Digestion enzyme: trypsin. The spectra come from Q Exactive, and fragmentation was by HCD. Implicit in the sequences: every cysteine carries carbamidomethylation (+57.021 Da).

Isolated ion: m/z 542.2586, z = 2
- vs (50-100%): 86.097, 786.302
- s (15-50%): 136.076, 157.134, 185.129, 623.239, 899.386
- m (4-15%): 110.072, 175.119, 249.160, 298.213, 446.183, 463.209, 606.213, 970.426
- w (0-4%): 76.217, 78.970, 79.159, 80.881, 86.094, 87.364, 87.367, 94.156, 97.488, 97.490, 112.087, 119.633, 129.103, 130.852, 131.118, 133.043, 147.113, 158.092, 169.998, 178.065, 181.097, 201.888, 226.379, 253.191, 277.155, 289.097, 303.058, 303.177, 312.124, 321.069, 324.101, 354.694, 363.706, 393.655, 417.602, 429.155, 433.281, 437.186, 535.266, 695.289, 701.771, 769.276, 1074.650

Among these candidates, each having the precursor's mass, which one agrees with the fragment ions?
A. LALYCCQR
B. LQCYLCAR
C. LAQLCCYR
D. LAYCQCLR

Candidate A: LALYCCQR. The counts of b and y ions that match are 11 for A, 2 for B, 4 for C and 4 for D.

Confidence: very strong, 99%
Annotated peaks: 86.097 -> imm(L/I) | 112.087 -> imm(R-NH3) | 133.043 -> imm(C(cam)) | 136.076 -> imm(Y) | 157.134 -> a2+ | 158.092 -> y1-NH3+ | 175.119 -> y1+ | 185.129 -> b2+ | 249.160 -> int(LY-CO) | 277.155 -> int(LY) | 289.097 -> int(CQ) | 298.213 -> b3+ | 303.177 -> y2+ | 312.124 -> y4++ | 321.069 -> int(CC) | 324.101 -> int(YC) | 393.655 -> y5++ | 437.186 -> int(LYC) | 446.183 -> y3-NH3+ | 463.209 -> y3+ | 606.213 -> y4-NH3+ | 623.239 -> y4+ | 769.276 -> y5-NH3+ | 786.302 -> y5+ | 899.386 -> y6+ | 970.426 -> y7+